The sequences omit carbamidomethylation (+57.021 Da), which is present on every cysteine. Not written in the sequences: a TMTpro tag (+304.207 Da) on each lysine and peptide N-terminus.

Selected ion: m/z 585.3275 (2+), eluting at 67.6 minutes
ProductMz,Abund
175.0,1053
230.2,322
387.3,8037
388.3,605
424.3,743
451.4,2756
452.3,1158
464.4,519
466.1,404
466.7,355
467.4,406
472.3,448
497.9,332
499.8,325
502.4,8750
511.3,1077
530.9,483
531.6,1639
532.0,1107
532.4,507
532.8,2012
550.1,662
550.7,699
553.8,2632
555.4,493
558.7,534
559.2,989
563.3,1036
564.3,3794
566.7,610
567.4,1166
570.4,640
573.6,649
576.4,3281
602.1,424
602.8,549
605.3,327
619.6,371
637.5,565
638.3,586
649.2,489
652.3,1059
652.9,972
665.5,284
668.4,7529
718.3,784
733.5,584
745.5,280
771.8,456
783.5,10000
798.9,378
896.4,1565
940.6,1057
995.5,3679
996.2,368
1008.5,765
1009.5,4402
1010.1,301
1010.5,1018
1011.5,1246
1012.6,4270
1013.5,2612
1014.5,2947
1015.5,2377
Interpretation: FTDDLVR 99%
PTMs: only the fixed ones
Chemical formula: C46[13C]7H85N11[15N]2O16
Theoretical neutral mass: 1168.6413 Da
Mass error: -0.7 ppm
Explained intensity: 46%
Protein: Beta-carotene ketolase (KY5_7666, A0A291QMH0)
Precursor neutral mass: 1168.640 Da
Peak assignments: 175.0 -> y1 | 387.3 -> y3 | 502.4 -> y4 | 718.3 -> y6 | 452.3 -> b1 | 668.4 -> b3 | 783.5 -> b4 | 896.4 -> b5 | 995.5 -> b6 | 424.3 -> a1 | 576.4 -> p-H2O++ | 388.3 -> y3 isotope

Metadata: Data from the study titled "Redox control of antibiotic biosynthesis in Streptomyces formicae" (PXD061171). Organism(s): Streptomyces formicae. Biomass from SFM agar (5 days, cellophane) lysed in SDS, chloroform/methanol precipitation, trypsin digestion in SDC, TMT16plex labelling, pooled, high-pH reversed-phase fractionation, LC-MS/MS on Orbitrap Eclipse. Proteolysis: trypsin. Instrument used: Orbitrap Eclipse. Fragmentation used: CID. The fragment scans are low resolution (about ±0.5 m/z).